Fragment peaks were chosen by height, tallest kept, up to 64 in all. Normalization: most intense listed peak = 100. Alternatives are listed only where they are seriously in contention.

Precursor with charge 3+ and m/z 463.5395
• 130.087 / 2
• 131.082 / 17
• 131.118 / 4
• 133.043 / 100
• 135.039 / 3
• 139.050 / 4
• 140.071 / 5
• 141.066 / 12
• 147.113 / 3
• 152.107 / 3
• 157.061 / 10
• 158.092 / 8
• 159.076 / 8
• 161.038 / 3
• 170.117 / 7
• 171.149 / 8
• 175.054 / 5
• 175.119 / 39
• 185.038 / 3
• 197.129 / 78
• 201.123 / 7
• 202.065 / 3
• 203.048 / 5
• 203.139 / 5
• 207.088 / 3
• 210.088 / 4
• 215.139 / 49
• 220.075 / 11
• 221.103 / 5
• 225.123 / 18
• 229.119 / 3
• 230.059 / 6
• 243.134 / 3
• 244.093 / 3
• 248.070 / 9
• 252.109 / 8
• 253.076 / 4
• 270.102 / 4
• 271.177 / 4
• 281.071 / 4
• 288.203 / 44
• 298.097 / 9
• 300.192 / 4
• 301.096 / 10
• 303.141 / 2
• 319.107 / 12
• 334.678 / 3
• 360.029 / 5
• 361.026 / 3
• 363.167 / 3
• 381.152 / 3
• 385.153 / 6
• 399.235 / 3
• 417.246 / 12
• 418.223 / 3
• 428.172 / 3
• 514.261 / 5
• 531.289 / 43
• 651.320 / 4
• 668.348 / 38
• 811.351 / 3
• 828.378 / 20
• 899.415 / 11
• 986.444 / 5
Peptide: ELC[Carbamidomethyl]SAC[Carbamidomethyl]HNELR
Reliability: 99%
Elemental formula: C54H89N19O20S2; Cleavages seen: 9 of 10; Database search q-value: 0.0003; Protein match: Sulfhydryl oxidase (QSOX1, A0A9L0S1K0); Taxon: Equus caballus; Precursor neutral mass: 1387.597 Da
Fragment matches:
- int SA-CO, 131.082
- immonium C(cam), 133.043
- int SA-H2O, 141.066
- y(1)-NH3, 158.092
- int SA, 159.076
- y(1), 175.119
- a(2), 215.139
- int C[Carbamidomethyl]S-CO, 220.075
- b(2)-H2O, 225.123
- int C[Carbamidomethyl]S-H2O, 230.059
- b(2), 243.134
- int NE, 244.093
- int C[Carbamidomethyl]S, 248.070
- int HN, 252.109
- int C[Carbamidomethyl]H-CO, 270.102
- y(2)-NH3, 271.177
- y(2), 288.203
- int C[Carbamidomethyl]H, 298.097
- int C[Carbamidomethyl]SA-H2O, 301.096
- int C[Carbamidomethyl]SA, 319.107
- y(5)^2+, 334.678
- int HNE, 381.152
- b(3)-H2O, 385.153
- y(3)-H2O, 399.235
- y(3), 417.246
- y(4)-NH3, 514.261
- y(4), 531.289
- y(5)-NH3, 651.320
- y(5), 668.348
- y(6)-NH3, 811.351
- y(6), 828.378
- y(7), 899.415
- y(8), 986.444

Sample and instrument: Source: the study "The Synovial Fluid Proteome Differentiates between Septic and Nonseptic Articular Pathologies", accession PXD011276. The sample material stems from Equus caballus. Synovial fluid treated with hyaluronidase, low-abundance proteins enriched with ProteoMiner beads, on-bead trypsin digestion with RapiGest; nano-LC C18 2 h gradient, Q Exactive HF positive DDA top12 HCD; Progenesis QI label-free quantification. Conditions of this sample: material: synovial fluid; health: healthy; collection: post mortem, abattoir; extract: ProteoMiner low-abundance protein enrichment, on-bead tryptic digest. Protease for the digest: trypsin.